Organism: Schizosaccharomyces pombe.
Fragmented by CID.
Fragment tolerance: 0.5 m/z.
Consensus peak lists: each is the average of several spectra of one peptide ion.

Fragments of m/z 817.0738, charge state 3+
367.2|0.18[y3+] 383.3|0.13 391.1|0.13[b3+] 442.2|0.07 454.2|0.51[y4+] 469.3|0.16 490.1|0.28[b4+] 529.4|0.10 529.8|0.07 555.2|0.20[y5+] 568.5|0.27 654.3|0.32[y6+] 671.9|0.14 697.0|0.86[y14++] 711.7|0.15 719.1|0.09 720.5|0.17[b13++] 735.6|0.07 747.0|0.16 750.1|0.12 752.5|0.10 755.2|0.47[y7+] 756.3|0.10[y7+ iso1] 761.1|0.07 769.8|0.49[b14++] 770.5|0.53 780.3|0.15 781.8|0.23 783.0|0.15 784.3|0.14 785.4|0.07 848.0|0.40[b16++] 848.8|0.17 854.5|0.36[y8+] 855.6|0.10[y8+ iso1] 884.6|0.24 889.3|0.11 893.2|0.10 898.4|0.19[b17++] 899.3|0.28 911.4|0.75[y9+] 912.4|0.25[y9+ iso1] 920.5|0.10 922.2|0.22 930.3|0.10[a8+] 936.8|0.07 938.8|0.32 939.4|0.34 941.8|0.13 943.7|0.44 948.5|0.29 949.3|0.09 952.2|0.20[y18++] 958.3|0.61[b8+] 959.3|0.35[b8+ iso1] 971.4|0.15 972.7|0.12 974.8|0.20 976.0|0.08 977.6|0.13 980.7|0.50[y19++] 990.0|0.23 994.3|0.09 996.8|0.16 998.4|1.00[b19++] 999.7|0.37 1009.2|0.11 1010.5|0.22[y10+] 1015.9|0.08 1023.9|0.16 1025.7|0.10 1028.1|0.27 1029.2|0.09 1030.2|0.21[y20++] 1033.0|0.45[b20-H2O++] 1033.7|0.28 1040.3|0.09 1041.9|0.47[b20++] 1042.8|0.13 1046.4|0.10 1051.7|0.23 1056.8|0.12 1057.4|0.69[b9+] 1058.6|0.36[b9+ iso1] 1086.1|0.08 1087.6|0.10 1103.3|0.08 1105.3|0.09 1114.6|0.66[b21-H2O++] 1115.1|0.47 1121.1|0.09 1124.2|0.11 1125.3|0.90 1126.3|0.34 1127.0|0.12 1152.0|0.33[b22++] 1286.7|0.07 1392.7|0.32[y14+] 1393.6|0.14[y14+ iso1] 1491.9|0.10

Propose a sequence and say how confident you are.
DQM(+15.99)VGPWQVPVADVGVTVTSYGK [99%]

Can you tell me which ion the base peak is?
The peak at m/z 998.4 belongs to b19++, i.e. the first 19 residues (DQMVGPWQVPVADVGVTVT), charge 2+.

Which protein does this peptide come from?
Phosphoribosylformylglycinamidine synthase (ade3, O14228), residues 680 to 702.

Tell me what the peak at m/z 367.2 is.
The peak at m/z 367.2 belongs to y3+, i.e. the last 3 residues (YGK), charge 1+.